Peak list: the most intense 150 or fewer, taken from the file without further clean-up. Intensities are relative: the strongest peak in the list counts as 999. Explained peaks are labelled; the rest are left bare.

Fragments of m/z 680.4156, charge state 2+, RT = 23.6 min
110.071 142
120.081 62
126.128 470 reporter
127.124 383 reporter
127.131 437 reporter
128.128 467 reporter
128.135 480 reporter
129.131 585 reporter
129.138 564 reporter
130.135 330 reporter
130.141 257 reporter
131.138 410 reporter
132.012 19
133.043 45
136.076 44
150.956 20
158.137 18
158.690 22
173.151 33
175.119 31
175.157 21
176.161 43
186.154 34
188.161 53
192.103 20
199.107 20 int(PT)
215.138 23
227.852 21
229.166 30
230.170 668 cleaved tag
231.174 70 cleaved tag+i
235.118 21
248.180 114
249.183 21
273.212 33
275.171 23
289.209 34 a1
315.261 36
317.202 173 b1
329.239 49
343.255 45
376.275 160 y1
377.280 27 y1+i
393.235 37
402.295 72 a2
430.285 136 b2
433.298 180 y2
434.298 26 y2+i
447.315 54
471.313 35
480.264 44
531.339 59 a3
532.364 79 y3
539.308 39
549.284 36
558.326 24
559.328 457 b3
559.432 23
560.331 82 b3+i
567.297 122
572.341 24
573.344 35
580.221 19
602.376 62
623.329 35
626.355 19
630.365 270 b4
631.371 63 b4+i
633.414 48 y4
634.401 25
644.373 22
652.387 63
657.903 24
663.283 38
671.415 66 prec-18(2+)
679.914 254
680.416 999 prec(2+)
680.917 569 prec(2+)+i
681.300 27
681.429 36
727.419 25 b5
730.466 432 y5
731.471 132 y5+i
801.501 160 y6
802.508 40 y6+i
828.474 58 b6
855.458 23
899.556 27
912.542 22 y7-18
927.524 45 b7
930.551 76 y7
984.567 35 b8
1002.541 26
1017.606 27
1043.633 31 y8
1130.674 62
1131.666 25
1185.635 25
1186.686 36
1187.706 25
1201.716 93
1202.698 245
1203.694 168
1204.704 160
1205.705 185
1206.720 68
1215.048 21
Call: (tmt)-SLEAPTVGK(tmt) (99%)
Modified residues: a TMT 6/10/11-plex tag on the N-terminus and a TMT 6/10/11-plex tag on K9
Intensity explained: 74%
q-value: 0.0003
Protein match: Seizure protein 6 homolog (SEZ6, Q53EL9)
Location: 21-29
Protein's organism: Homo sapiens
Measured neutral mass: 1358.817 Da
Termini: one end was not made by the enzyme
Residues the ladder does not order: none

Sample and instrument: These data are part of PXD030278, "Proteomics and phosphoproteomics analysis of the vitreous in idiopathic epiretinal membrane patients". This one is from Homo sapiens. The study characterizes the vitreous proteome and phosphoproteome of patients with idiopathic epiretinal membrane, compared with patients with idiopathic macular hole as controls, to find fibrosis-related biomarkers and therapeutic targets. Samples were TMT-labelled and pooled, with parallel reaction monitoring used for verification. Digested with trypsin. Instrument used: Orbitrap Exploris 480. Fragmentation used: HCD.